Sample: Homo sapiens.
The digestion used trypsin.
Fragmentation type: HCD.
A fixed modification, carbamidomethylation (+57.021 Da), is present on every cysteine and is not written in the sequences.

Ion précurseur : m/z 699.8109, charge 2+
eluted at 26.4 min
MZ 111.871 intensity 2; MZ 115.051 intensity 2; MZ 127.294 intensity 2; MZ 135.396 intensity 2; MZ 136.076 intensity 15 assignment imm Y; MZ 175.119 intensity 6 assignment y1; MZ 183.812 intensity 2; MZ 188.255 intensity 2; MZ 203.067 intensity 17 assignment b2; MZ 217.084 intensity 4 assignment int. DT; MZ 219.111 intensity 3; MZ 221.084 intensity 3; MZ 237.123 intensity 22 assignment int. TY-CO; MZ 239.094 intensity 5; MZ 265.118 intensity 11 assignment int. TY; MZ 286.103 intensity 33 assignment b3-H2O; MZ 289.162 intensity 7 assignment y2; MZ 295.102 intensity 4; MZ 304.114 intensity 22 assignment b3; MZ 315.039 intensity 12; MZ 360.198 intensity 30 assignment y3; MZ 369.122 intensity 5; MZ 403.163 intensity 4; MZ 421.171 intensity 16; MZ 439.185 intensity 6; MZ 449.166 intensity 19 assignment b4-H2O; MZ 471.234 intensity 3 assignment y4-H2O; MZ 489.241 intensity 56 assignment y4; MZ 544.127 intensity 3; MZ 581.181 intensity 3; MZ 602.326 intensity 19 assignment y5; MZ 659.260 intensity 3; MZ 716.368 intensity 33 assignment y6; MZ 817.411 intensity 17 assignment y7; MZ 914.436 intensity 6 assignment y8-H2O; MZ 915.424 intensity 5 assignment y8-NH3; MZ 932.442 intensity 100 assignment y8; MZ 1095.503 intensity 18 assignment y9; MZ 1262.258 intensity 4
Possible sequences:
* SDTYN[+0.9840]TNIEANR	99%
Calculated mass: 1397.6059 Da; Precursor mass error: +1.0 ppm; Intensity explained: 85%; Organism: Homo sapiens; Order taken from the database: S1-D2